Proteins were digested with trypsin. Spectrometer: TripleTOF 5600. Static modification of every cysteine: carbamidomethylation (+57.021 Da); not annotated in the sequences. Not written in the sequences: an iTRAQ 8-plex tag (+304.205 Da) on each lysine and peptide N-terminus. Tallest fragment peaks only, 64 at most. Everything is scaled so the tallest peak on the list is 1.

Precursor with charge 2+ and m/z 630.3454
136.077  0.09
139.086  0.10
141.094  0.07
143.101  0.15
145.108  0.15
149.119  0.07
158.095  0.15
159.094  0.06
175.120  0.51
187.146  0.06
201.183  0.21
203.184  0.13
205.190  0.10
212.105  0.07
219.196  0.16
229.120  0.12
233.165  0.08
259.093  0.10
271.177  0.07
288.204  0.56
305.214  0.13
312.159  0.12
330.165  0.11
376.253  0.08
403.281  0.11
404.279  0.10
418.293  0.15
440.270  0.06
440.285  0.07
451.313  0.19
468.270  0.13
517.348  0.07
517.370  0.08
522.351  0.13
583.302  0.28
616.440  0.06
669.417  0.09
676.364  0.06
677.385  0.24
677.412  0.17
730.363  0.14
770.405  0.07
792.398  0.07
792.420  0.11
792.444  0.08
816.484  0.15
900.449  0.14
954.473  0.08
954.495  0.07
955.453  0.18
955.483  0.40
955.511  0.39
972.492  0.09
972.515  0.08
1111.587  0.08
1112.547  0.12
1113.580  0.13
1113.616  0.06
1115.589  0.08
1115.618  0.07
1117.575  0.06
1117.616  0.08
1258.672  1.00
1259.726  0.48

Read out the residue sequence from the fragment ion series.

Neutral mass 1258.676 Da (precursor m/z 630.3454, 2+).

y-ion series, C-terminus onward, starting at 19.018 (water plus a proton):
y1 175.120: +156.102 = R
y2 288.204: +113.084 = L/I
y 677.385: +389.181 = a stretch of undetermined residues
y 792.420: +115.035 = D
From the last y ion to the intact peptide (MH+): 467.26 = Y with the terminal +304.21

Stepping through the b ions from the N-terminus, beginning from a proton (1.007):
b1 468.270: +467.263 = Y with the terminal +304.21
b2 583.302: +115.032 = D
b3 730.363: +147.061 = F
b5 972.492: +242.129 = a gap (could be E + L/I, in either order)
The last b ion falls 269.18 short of MH+ minus water, which corresponds to a gap (could be L/I + R, in either order)

Reading, N- to C-terminus: YDF[242.129]LR (unresolved stretches are given as masses). Read L as L or I.

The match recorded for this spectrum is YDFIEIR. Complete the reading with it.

Gap 242.129 -> IE (242.127)
Its calculated mass is 1258.686 Da, and the precursor gives 1258.676.

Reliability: very strong
Fragment annotation:
- 136.077: imm. Y
- 158.095: y1-NH3
- 175.120: y1
- 271.177: y2-NH3
- 288.204: y2
- 305.214: cleaved tag
- 440.285: a1
- 468.270: b1
- 583.302: b2
- 677.385: y5
- 730.363: b3
- 792.420: y6
- 954.495: b5-H2O
- 972.492: b5